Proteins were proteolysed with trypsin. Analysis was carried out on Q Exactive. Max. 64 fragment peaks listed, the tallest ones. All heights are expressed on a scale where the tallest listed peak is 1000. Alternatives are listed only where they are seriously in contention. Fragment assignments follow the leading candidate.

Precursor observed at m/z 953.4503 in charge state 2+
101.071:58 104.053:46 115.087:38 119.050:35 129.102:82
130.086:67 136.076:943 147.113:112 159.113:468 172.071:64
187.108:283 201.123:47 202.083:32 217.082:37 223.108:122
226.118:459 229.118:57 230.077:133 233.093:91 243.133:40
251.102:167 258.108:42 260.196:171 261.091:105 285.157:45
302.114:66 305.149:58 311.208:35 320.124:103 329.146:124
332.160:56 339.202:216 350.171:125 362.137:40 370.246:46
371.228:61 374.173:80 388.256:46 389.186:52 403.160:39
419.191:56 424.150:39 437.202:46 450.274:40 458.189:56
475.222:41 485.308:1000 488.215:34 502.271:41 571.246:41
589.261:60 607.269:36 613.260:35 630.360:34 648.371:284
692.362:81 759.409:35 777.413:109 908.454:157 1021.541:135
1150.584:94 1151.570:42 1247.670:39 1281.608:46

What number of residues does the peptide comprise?
Residue count: 16.

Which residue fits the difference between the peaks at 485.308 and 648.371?
That is a gap of 163.063, so it matches tyrosine (Y) (residue mass 163.063).

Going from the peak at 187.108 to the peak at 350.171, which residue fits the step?
The gap amounts to 163.063; the matching residue is tyrosine (Y) at residue mass 163.063.

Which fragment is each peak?
mz,ion
147.113,y1 +K
260.196,y2 +I
388.256,y3 +Q
485.308,y4 +P
648.371,y5 +Y
777.413,y6 +E
908.454,y7 +M
1021.541,y8 +L
1150.584,y9 +E
1281.608,y10 +M
187.108,b2 +SV
350.171,b3 +Y
437.202,b4 +S
129.102,y1-H2O
130.086,y1-NH3
370.246,y3-H2O
371.228,y3-NH3
759.409,y6-H2O
502.271,y8-H2O++
332.160,b3-H2O
419.191,b4-H2O
607.269,b6-H2O
159.113,a2
223.108,int(YS-CO)
226.118,int(PQ)
233.093,int(TM)
243.133,int(EL)
251.102,int(YS)
261.091,int(ME)
339.202,int(PQI)
362.137,int(TME)
374.173,int(MEL)
424.150,int(MEY)
475.222,int(TMEL)
101.071,Imm-Q
104.053,Imm-M
136.076,Imm-Y

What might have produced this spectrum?
SVYSSTMELMEYPQIK
Confidence: near certain, 99%
Other contenders: -

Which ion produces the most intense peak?
At m/z 485.308 the ion is y4, which denotes the last 4 residues (PQIK), charge 1+.

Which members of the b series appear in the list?
b2, b3 and b4.

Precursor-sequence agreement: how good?
The m/z calculates to 953.4523, so the error is -2.1 ppm.

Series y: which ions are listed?
y1, y2, y3, y4, y5, y6, y7, y8, y9 and y10.